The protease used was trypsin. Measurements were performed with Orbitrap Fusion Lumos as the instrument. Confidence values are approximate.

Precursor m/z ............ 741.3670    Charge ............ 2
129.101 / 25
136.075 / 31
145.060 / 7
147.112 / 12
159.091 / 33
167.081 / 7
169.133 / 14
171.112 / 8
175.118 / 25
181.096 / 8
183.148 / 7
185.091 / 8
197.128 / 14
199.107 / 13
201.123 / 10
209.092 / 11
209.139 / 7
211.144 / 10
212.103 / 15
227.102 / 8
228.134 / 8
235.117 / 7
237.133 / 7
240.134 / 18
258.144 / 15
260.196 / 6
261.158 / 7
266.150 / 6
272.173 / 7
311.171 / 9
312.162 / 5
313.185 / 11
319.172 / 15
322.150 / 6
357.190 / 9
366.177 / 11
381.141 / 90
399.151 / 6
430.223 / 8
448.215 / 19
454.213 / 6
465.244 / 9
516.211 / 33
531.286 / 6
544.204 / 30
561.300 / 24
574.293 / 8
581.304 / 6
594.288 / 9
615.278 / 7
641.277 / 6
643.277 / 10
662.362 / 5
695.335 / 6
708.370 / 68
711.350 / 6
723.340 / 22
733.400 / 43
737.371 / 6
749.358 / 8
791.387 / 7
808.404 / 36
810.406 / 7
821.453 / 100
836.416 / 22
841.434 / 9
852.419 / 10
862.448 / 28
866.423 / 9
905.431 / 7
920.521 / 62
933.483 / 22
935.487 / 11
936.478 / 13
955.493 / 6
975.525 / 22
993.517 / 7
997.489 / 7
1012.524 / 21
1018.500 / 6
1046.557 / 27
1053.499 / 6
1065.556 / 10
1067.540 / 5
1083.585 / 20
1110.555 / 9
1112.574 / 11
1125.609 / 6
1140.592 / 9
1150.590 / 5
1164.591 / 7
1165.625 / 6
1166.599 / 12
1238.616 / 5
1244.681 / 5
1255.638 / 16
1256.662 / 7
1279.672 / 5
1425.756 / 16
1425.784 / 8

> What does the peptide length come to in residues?
The peptide is 13 residues long.

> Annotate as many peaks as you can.
175.118 = y1, 319.172 = y3, 448.215 = y4, 561.300 = y5, 708.370 = y6, 821.453 = y7, 920.521 = y8, 1083.585 = y9, 1255.638 = y11, 227.102 = b2, 399.151 = b4, 1238.616 = y11-NH3, 209.092 = b2-H2O, 381.141 = b4-H2O, 544.204 = b5-H2O, 643.277 = b6-H2O, 199.107 = a2, 136.075 = immonium Y

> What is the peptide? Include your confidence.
{"EPN[Deamidated]GYVLFIESGR": "secure, 99%"}

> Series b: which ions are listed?
b2 and b4.